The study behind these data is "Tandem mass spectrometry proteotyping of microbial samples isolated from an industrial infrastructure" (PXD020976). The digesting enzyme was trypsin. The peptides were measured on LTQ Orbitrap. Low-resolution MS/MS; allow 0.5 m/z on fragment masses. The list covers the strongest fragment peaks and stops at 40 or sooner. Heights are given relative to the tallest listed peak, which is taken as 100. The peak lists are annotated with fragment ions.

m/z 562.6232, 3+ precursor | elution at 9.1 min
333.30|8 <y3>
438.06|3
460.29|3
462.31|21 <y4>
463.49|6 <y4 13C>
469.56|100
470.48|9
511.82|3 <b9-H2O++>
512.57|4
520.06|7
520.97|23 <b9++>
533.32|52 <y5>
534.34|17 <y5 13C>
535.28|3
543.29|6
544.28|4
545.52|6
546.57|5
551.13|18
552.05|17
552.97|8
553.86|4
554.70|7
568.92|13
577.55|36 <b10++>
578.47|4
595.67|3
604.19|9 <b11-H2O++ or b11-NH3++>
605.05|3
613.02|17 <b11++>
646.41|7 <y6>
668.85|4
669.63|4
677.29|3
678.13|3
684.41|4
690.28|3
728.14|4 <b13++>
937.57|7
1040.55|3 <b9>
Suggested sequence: IRGVQEENNLAETGR (very strong)
Mass error: -0.9 ppm
Cleavages seen: 5 of 14
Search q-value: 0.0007
From protein: ATP synthase subunit alpha (LEL_02082, A0A168L0H4)
Position in protein: 57-71
Precursor neutral mass: 1684.848 Da
Residues the ladder does not order: I1-N9, G14-R15